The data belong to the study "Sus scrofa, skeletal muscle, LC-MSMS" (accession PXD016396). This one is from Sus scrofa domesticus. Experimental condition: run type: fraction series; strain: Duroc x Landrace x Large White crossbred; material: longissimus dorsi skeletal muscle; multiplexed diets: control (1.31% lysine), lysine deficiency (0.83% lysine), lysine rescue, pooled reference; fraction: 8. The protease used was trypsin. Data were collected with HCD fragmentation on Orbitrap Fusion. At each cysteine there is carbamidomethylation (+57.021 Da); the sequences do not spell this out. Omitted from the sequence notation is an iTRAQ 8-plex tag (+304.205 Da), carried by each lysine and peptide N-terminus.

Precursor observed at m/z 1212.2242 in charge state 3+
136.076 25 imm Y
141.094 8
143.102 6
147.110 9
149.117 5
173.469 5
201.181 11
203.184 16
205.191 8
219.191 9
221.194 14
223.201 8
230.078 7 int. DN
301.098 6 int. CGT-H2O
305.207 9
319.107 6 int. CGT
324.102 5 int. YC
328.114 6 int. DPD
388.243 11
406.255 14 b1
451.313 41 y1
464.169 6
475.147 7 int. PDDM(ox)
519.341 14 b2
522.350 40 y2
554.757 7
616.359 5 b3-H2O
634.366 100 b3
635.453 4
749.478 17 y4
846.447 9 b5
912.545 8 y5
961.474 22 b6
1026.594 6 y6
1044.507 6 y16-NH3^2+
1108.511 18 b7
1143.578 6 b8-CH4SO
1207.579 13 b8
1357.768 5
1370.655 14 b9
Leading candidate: TLDPDDM(ox)VYCGTYDNALDNDNYNLAK
Confidence in the match: 0.99
Modifications: oxidation on M7
Error: -5.3 ppm
Bond coverage: 13 of 25
Order not fixed by the main ion series: P4-D5, C10-D20, N23-L24